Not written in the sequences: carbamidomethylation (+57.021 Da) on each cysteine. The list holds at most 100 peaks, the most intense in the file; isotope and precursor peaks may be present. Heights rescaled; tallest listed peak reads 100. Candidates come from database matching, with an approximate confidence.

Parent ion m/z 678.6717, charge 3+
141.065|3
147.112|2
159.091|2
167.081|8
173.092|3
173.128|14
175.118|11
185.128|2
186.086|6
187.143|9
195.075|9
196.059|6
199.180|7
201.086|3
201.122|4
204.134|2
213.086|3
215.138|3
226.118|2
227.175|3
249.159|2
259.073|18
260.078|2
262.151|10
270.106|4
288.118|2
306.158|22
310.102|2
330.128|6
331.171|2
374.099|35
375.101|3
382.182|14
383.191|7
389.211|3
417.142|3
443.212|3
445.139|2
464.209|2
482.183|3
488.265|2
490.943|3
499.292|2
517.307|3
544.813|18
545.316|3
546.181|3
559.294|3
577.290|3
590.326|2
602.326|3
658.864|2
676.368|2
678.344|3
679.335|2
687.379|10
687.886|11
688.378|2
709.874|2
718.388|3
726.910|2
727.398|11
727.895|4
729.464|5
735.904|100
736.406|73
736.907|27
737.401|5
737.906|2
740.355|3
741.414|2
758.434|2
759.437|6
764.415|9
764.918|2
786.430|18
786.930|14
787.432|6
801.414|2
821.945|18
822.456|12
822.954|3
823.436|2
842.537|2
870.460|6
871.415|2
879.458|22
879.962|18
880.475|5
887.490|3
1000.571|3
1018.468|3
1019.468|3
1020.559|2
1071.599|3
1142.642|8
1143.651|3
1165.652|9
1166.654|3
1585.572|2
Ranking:
1. EM[Oxidation]DATPGIDLTRVLAEMR - 99%
Modifications: oxidation on M2
Formula: C84H144N24O30S2
Calculated monoisotopic mass: 2032.9922 Da
Precursor error: +0.5 ppm
Matched intensity: 66%
From protein: Keratin, type I cytoskeletal 13 (KRT13, P13646)
Residues: 261-278
Precursor neutral mass: 2032.993 Da
Residues the ladder does not order: E1-M2, T11-R12, V13-E16
Assignments:
| m/z | ion |
|---|---|
| 175.118 | y(1) +R |
| 306.158 | y(2) +M |
| 718.388 | y(6) |
| 488.265 | y(8)^2 +TR |
| 544.813 | y(9)^2 +L |
| 602.326 | y(10)^2 +D |
| 658.864 | y(11)^2 +I |
| 687.379 | y(12)^2 +G |
| 735.904 | y(13)^2 +P |
| 786.430 | y(14)^2 +T |
| 821.945 | y(15)^2 +A |
| 879.458 | y(16)^2 +D |
| 1071.599 | y(9)-NH3 |
| 727.398 | y(13)-NH3^2 |
| 870.460 | y(16)-H2O^2 |
| 213.086 | b(2)-CH4SO |
| 259.073 | b(2)-H2O |
| 374.099 | b(3)-H2O |
| 445.139 | b(4)-H2O |
| 546.181 | b(5)-H2O |
| 173.092 | internal-AT |
| 185.128 | internal-LA |
| 187.143 | internal-LT-CO |
| 201.086 | internal-AE |
| 215.138 | internal-LT |
| 270.106 | internal-DAT-H2O |
| 288.118 | internal-DAT |
| 383.191 | internal-PGID |
| 260.078 | b(2)-H2O iso1 |
| 375.101 | b(3)-H2O iso1 |
| 545.316 | y(9)^2 iso1 |
| 687.886 | y(12)^2 iso1 |
| 727.895 | y(13)-NH3^2 iso1 |
| 736.406 | y(13)^2 iso1 |
| 736.907 | y(13)^2 iso2 |
| 786.930 | y(14)^2 iso1 |
| 787.432 | y(14)^2 iso2 |
| 879.962 | y(16)^2 iso1 |

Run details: The sample is from Homo sapiens. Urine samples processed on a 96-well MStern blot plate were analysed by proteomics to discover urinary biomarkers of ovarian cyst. Experimental condition: material: urine; method: MStern blot, Q Exactive, 75 min gradient, DDA. Fragment ions were generated by HCD.